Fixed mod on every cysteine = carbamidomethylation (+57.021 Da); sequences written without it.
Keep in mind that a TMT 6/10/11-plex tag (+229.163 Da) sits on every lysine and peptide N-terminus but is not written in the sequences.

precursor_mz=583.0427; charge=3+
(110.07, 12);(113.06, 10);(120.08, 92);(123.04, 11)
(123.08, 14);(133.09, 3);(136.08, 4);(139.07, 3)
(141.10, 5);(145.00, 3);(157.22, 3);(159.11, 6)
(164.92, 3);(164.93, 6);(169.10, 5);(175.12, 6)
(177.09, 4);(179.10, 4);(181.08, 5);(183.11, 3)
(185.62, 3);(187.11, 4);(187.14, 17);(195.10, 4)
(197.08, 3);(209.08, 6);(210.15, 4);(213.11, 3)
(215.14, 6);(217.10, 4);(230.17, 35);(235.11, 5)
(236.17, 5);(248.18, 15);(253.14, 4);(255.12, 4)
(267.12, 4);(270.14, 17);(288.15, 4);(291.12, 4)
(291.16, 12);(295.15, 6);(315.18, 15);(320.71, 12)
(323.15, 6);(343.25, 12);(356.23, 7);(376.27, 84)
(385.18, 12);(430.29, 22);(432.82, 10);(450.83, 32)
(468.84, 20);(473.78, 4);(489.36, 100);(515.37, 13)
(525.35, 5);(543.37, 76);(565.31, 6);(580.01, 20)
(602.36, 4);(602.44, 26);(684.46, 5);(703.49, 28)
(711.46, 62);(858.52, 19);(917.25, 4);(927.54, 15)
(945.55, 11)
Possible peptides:
1) ISIPAFSVTLIK	99%
PTMs: only the fixed ones
Elemental formula: C78[13C]8H145N15[15N]2O20
Theoretical neutral mass: 1746.1061 Da
Mass error: +0.1 ppm
Share of listed intensity explained: 67%
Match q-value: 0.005
Protein match: GRAM domain-containing protein 2B (Gramd2b, Q6PEM6)
Location: 176-187
Species: Mus musculus
Observed mass: 1746.106 Da
Assigned peaks: 489.36 (y2) | 120.08 (immonium F) | 376.27 (y1) | 543.37 (b3) | 711.46 (b5) | 230.17 (intact tag) | 703.49 (y4) | 602.44 (y3) | 430.29 (b2) | 858.52 (b6) | 187.14 (internal-TL-CO) | 270.14 (internal-SVT-H2O) | 927.54 (b7-H2O) | 515.37 (a3) | 343.25 (b1) | 945.55 (b7) | 215.14 (internal-TL) | 159.11 (internal-SV-CO) | 141.10 (internal-PA-CO) | 169.10 (internal-PA) | 525.35 (b3-H2O) | 235.11 (internal-FS) | 288.15 (internal-SVT) | 217.10 (internal-FS-H2O) | 187.11 (internal-SV)

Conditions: Organism of origin: Mus musculus. The protein sample was treated with trypsin for digestion. Precursors were fragmented using HCD; instrument: Q Exactive Plus.